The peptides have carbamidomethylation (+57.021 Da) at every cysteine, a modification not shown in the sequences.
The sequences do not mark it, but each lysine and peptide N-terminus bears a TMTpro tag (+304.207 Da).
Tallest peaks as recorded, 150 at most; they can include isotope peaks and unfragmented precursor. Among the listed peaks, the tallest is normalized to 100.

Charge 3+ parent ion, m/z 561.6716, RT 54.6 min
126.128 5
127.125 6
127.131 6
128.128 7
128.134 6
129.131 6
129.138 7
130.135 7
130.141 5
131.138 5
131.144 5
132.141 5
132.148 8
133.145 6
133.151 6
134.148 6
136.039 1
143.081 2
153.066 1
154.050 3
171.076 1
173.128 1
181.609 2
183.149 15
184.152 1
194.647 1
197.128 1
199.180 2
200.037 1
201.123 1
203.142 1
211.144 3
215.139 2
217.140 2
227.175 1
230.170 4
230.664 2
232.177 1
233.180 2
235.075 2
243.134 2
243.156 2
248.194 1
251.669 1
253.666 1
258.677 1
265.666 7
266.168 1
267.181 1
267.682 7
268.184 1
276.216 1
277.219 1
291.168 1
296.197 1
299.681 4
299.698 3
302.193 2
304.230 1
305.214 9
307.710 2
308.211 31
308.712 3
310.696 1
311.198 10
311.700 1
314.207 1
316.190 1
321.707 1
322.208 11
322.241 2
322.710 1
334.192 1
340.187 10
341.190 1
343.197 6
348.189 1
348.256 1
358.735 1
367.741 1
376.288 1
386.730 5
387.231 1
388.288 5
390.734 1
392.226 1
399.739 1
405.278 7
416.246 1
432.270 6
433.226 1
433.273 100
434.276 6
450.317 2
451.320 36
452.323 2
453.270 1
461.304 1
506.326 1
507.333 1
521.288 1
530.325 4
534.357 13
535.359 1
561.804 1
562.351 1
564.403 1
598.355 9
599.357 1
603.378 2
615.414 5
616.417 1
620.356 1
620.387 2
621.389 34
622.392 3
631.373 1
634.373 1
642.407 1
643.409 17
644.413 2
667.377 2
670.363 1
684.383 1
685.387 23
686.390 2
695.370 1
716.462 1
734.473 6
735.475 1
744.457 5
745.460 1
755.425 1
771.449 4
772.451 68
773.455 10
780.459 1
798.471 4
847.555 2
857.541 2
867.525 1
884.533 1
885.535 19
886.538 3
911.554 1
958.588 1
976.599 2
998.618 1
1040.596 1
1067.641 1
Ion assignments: 451.32 (y1), 598.36 (y2), 299.68 (y2 2+), 685.39 (y3), 343.20 (y3 2+), 798.47 (y4), 399.74 (y4 2+), 911.55 (y5), 1040.60 (y6), 433.27 (b1), 530.33 (b2), 643.41 (b3), 772.45 (b4), 885.54 (b5), 998.62 (b6), 534.36 (y2-CH4SO), 267.68 (y2-CH4SO 2+), 291.17 (y2-NH3 2+), 621.39 (y3-CH4SO), 667.38 (y3-H2O), 311.20 (y3-CH4SO 2+), 334.19 (y3-H2O 2+), 734.47 (y4-CH4SO), 780.46 (y4-H2O), 367.74 (y4-CH4SO 2+), 390.73 (y4-H2O 2+), 847.56 (y5-CH4SO), 976.60 (y6-CH4SO), 755.43 (b4-NH3), 867.53 (b5-H2O), 1067.64 (b7-H2O), 405.28 (a1), 615.41 (a3), 744.46 (a4), 857.54 (a5), 173.13 (int. LS-CO), 183.15 (int. PI-CO), 199.18 (int. LL-CO), 201.12 (int. LS), 211.14 (int. PI), 215.14 (int. IE-CO), 227.18 (int. LL), 235.08 (int. SM[+15.9949]), 243.13 (int. IE), 296.20 (int. LLS-H2O), 314.21 (int. LLS), 340.19 (int. PIE), 453.27 (int. PIEL), 305.21 (cleaved tag), 126.13 (tag reporter), 127.13 (tag reporter), 127.13 (tag reporter), 128.13 (tag reporter), 128.13 (tag reporter), 129.13 (tag reporter), 129.14 (tag reporter), 130.14 (tag reporter), 130.14 (tag reporter), 131.14 (tag reporter), 131.14 (tag reporter), 132.14 (tag reporter), 132.15 (tag reporter), 133.15 (tag reporter), 133.15 (tag reporter), 134.15 (tag reporter), 184.15 (int. PI-CO 13C), 268.18 (y2-CH4SO 2+ 13C), 311.70 (y3-CH4SO 2+ 13C), 341.19 (int. PIE 13C), 434.28 (b1 13C), 452.32 (y1 13C), 535.36 (y2-CH4SO 13C), 599.36 (y2 13C), 616.42 (a3 13C), 622.39 (y3-CH4SO 13C), 644.41 (b3 13C), 686.39 (y3 13C), 735.48 (y4-CH4SO 13C), 745.46 (a4 13C), 773.46 (b4 13C), 886.54 (b5 13C)
Ranking:
1. QPIELLSM[+15.9949]K 99%
Chemical formula: C63[13C]14H133N13[15N]4O21S | Calculated mass: 1681.9934 Da | Error: -0.2 ppm | Matched intensity: 80% | Cleavages seen: 8 of 8 | From protein: Pre-mRNA-splicing factor SPF27 (BCAS2, O75934) | Organism: Homo sapiens | Measured neutral mass: 1681.993 Da | Order not fixed by the main ion series: none

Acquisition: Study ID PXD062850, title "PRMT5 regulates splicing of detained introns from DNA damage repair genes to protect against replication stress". This one is from Homo sapiens. Sample details: material: Merkel cell carcinoma cells. Protease for the digest: trypsin. Instrument = Orbitrap Eclipse; fragmentation = HCD.